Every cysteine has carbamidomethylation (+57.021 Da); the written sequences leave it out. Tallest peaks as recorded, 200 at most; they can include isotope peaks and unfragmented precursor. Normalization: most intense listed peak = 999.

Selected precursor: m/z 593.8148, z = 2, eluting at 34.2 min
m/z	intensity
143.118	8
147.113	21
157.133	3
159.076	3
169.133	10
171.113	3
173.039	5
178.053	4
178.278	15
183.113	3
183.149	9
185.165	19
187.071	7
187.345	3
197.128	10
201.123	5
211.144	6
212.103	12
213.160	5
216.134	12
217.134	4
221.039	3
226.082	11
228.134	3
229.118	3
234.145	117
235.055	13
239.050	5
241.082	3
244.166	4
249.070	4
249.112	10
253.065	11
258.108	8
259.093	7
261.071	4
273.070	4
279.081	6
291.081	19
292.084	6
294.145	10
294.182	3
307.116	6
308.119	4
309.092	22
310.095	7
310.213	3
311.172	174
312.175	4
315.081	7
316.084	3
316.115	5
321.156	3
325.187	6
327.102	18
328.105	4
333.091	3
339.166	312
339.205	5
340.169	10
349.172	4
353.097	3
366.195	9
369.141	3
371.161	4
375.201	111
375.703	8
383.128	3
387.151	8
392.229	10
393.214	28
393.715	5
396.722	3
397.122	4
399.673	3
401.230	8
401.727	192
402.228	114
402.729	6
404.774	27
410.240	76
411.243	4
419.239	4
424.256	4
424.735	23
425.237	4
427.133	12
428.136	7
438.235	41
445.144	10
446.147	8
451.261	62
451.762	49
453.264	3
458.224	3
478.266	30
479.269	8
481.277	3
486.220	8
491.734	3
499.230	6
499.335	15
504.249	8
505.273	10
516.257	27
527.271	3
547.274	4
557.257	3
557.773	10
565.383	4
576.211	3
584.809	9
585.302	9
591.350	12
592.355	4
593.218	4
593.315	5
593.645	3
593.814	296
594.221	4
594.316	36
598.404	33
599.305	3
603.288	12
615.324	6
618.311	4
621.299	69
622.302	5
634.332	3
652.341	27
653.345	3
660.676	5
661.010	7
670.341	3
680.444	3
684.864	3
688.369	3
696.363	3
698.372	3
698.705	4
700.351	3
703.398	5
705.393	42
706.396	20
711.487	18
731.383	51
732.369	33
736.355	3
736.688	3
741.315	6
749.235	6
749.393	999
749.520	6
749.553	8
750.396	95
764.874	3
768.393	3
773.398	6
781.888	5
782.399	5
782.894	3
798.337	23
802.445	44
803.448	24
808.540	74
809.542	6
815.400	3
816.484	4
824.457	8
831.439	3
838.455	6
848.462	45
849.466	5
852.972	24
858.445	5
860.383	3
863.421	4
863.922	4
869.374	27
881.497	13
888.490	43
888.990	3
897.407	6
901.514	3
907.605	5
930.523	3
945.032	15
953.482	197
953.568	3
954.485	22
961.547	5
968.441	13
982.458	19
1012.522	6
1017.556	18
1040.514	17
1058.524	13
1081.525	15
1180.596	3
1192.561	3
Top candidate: [-17.0265]-QNLVPFRDSK (confident)
Mods: cyclisation to pyroglutamate on the N-terminus
Monoisotopic mass: 1185.6142 Da
Mass error: +0.7 ppm
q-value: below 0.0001
Protein match: Kinesin-like protein KIF20A (KIF20A, O95235)
Observed mass: 1185.615 Da
Residues whose order the peaks leave open: Q1-N2
Peak annotations: 147.113 y1 +K, 234.145 y2 +S, 349.172 y3 +D, 505.273 y4 +R, 652.341 y5 +F, 749.393 y6 +P, 375.201 y6(2+), 848.462 y7 +V, 424.735 y7(2+), 961.547 y8 +L, 481.277 y8(2+), 226.082 b2 +[-17.0265]-QN, 339.166 b3 +L, 438.235 b4 +V, 838.455 b7 +PFR, 953.482 b8 +D, 1040.514 b9 +S, 216.134 y2-H2O, 634.332 y5-H2O, 731.383 y6-H2O, 732.369 y6-NH3, 366.195 y6-H2O(2+), 831.439 y7-NH3, 321.156 b3-H2O, 311.172 a3, 410.240 a4, 1012.522 a9, 584.809 prec-H2O(2+), 585.302 prec-NH3(2+), 593.814 prec(2+), 169.133 internal VP-CO, 185.165 internal LV-CO, 197.128 internal VP, 213.160 internal LV, 228.134 internal NL, 310.213 internal LVP, 401.230 internal PFR, 424.256 internal NLVP, 516.257 internal PFRD, 603.288 internal PFRDS, 312.175 a3 13C, 340.169 b3 13C, 375.703 y6(2+) 13C, 411.243 a4 13C, 425.237 y7(2+) 13C, 594.316 prec(2+) 13C, 653.345 y5 13C, 750.396 y6 13C, 849.466 y7 13C, 954.485 b8 13C
Probably mixed in: AGEEVIAGPERENDVPLVVRPK/4 at m/z 594.32, with 244.166 y2, 258.108 b3, 387.151 b4, 486.220 b5, 499.335 y4, 598.404 y5, 599.305 b6, 670.341 b7, 711.487 y6, 808.540 y7, 907.605 y8

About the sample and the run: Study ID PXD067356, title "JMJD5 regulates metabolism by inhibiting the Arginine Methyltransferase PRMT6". The study covers Homo sapiens and Mus musculus. The study asks how the dioxygenase JMJD5 acts on its targets and identifies arginine hydroxylation of ISY1, which then inhibits PRMT6. These runs analyse ISY1 in the presence of wild-type or catalytically dead JMJD5, in triplicate, presumably to detect the JMJD5-dependent hydroxylation. The sample: genotype: JMJD5 catalytically dead mutant. Digestion of the proteins employed trypsin. Instrument used: Orbitrap Fusion Lumos. Fragmentation used: HCD.